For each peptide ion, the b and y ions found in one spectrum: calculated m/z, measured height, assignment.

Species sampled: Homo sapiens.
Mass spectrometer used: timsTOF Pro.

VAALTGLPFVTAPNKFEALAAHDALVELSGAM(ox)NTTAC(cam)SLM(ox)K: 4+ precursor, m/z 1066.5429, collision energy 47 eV
[242.150, 38] "b3"
[294.148, 43] "y2"
[355.234, 44] "b4"
[407.232, 69] "y3"
[456.282, 43] "b5"
[494.264, 40] "y4"
[513.303, 65] "b6"
[594.757, 50] "y10^2"
[626.387, 48] "b7"
[630.275, 82] "y11^2"
[654.295, 91] "y5"
[658.786, 51] "y12^2"
[702.302, 52] "y13^2"
[725.332, 44] "y6"
[826.380, 100] "y7"
[870.508, 61] "b9"
[927.427, 24] "y8"
[929.441, 40] "y17^2"
[1041.470, 64] "y9"
[1091.003, 31] "y20^2"
[1188.506, 65] "y10"
[1309.721, 29] "b26^2"
[1316.564, 45] "y12"
[1374.242, 50] "b27^2"
[1474.300, 30] "b29^2"
[1516.680, 36] "y14"
[1645.723, 59] "y15"

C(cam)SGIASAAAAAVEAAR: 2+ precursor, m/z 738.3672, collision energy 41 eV
[248.070, 94] "b2"
[305.091, 100] "b3"
[317.193, 69] "y3"
[418.175, 70] "b4"
[446.236, 41] "y4"
[489.213, 27] "b5"
[545.304, 50] "y5"
[576.245, 48] "b6"
[616.341, 93] "y6"
[647.282, 20] "b7"
[687.378, 69] "y7"
[758.416, 73] "y8"
[789.356, 36] "b9"
[829.453, 42] "y9"
[900.490, 79] "y10"
[987.522, 97] "y11"
[1058.559, 64] "y12"
[1171.643, 9] "y13"
[1228.664, 19] "y14"

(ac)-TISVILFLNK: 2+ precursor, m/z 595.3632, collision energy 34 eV
[257.150, 37] "b2"
[261.156, 79] "y2"
[344.182, 54] "b3"
[374.240, 92] "y3"
[443.250, 41] "b4"
[521.308, 44] "y4"
[634.392, 44] "y5"
[669.418, 47] "b6"
[747.476, 70] "y6"
[846.545, 54] "y7"
[933.577, 100] "y8"

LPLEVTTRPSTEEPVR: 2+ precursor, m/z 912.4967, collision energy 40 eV
[324.228, 45] "b3"
[371.240, 100] "y3"
[453.271, 49] "b4"
[500.283, 70] "y4"
[552.339, 70] "b5"
[730.373, 12] "y6"
[910.536, 73] "b8"
[914.458, 89] "y8"
[1007.588, 24] "b9"
[1324.711, 49] "b12"
[1453.753, 95] "b13"

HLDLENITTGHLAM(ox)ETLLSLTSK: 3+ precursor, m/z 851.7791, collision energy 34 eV
[234.145, 100] "y2"
[251.150, 62] "b2"
[335.193, 29] "y3"
[366.177, 34] "b3"
[448.277, 97] "y4"
[479.261, 47] "b4"
[535.309, 88] "y5"
[605.323, 48] "y11^2"
[608.304, 68] "b5"
[616.307, 48] "b11^2"
[648.393, 49] "y6"
[672.849, 73] "b12^2"
[708.367, 93] "b13^2"
[722.347, 56] "b6"
[758.906, 73] "y14^2"
[761.477, 25] "y7"
[835.431, 60] "b7"
[846.406, 39] "b15^2"
[859.953, 47] "y16^2"
[862.524, 12] "y8"
[896.930, 20] "b16^2"
[953.472, 88] "b17^2"
[973.517, 45] "y18^2"
[1010.014, 61] "b18^2"
[1038.038, 11] "y19^2"
[1053.530, 29] "b19^2"
[1094.548, 28] "b10"
[1094.580, 55] "y20^2"
[1138.602, 26] "y10"
[1152.094, 43] "y21^2"
[1208.636, 29] "y22^2"
[1209.640, 44] "y11"

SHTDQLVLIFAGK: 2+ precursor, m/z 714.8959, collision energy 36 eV
[204.134, 38] "y2"
[225.098, 31] "b2"
[275.171, 25] "y3"
[326.146, 39] "b3"
[422.240, 100] "y4"
[441.173, 33] "b4"
[535.324, 43] "y5"
[569.231, 26] "b5"
[648.408, 28] "y6"
[682.315, 35] "b6"
[747.476, 29] "y7"
[781.384, 42] "b7"
[860.560, 15] "y8"
[894.468, 42] "b8"
[988.619, 16] "y9"
[1007.552, 28] "b9"
[1103.646, 23] "y10"
[1154.620, 4] "b10"
[1204.694, 43] "y11"
[1225.658, 5] "b11"
[1282.679, 9] "b12"